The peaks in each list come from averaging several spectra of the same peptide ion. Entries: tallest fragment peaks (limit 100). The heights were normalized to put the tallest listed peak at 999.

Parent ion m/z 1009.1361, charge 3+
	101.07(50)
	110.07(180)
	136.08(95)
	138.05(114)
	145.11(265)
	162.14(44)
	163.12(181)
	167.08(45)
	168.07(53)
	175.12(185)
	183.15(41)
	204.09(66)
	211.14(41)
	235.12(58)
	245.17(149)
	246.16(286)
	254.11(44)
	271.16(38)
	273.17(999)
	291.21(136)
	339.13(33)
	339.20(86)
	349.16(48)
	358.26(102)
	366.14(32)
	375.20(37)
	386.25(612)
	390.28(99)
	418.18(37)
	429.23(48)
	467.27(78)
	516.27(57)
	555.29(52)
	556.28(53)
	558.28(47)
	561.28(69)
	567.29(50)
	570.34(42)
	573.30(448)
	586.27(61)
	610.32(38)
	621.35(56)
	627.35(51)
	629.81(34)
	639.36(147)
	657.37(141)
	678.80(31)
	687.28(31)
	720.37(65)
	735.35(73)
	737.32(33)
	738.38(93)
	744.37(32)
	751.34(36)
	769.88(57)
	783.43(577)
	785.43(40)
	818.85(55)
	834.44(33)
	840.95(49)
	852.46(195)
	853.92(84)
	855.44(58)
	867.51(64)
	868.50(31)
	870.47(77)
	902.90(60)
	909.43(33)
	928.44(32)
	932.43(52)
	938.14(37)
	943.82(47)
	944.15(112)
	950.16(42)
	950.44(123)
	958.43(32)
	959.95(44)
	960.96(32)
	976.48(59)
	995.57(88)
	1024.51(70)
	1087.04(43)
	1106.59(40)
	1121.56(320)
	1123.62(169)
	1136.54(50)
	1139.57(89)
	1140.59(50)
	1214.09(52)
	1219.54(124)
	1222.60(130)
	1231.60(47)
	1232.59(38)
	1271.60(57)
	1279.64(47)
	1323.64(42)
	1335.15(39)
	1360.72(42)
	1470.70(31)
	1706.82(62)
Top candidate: (+144.10)-QIPSSPLQQPAS(+79.97)PNHPGDS(+79.97)PLPTEAR [99%]
Backbone bonds with an ion: 15 of 25
Protein match: Supervillin (Svil, Q8K4L3)
Location: 230-255
Order not fixed by the main ion series: P3-S4, P6-L7, P10-N14, P16-D18, P20-L21, P22-T23
Ion assignments: b1+ 273.17, b2+ 386.25, y7+ 783.43, y5+ 573.30, y11-H3PO4+ 1121.56, y2+ 246.16, cleaved tag 145.11, y8-H3PO4+ 852.46, y1+ 175.12, imm H 110.07, b9+ 1123.62, a1+ 245.17, b5-H2O+ 639.36, b5+ 657.37, y11+ 1219.54, y8+ 950.44, a2+ 358.26, b8+ 995.57, internal PLQ 339.20, internal PLQQ 467.27, y14-H3PO4++ 735.35, y10-H3PO4+ 1024.51, y11-H3PO4++ 561.28, b7+ 867.51, y17-H3PO4++ 902.90, prec-H3PO4+++ 976.48, internal HP 235.12, y24-H3PO4++ 1271.60, y15-H3PO4++ 818.85, y5-NH3+ 556.28, y5-H2O+ 555.29, y8-H2O+ 932.43, imm Q 101.07, internal PNH 349.16, b4+ 570.34, internal IP 211.14, internal IP-CO 183.15, b9-NH3+ 1106.59, internal PSSPLQ 610.32, y3+ 375.20, y12-H3PO4++ 629.81, y12++ 678.80

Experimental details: The sample was sourced from Mus musculus. Ions fragmented via HCD.